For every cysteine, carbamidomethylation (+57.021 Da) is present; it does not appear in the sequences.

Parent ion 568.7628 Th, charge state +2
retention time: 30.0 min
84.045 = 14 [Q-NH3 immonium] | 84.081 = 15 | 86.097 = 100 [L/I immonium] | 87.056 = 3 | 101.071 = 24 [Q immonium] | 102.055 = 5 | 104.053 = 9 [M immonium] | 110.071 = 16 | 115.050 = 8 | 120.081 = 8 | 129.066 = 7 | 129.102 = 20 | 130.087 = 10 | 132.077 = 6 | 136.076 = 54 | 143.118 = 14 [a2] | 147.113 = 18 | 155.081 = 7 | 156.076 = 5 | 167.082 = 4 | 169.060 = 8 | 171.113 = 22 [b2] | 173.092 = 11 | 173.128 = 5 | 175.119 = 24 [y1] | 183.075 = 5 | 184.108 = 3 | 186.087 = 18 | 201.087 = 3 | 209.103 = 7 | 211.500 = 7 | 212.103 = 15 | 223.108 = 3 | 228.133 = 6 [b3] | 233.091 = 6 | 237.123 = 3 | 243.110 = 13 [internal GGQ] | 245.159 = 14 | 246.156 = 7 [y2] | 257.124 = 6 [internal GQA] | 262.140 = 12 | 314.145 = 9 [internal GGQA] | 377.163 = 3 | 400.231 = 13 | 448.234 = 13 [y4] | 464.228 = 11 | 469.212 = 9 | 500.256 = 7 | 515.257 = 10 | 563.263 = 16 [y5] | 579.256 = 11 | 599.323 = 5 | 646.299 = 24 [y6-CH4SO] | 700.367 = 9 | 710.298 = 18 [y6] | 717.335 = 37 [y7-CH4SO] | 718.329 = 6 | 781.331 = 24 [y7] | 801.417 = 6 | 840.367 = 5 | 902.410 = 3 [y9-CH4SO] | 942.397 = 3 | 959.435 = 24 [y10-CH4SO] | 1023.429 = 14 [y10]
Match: IGGQAM[Oxidation]DAMAR
Certainty: 0.65
Alternative assignments: IGGQAMDAM[Oxidation]AR 0.35
Precursor neutral mass: 1135.511 Da

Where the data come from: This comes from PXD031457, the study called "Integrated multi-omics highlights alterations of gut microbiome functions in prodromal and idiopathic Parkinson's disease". The sample: organism: human gut metagenome; material: feces. Digestion enzyme: trypsin. What were the spectra measured on? Q Exactive HF.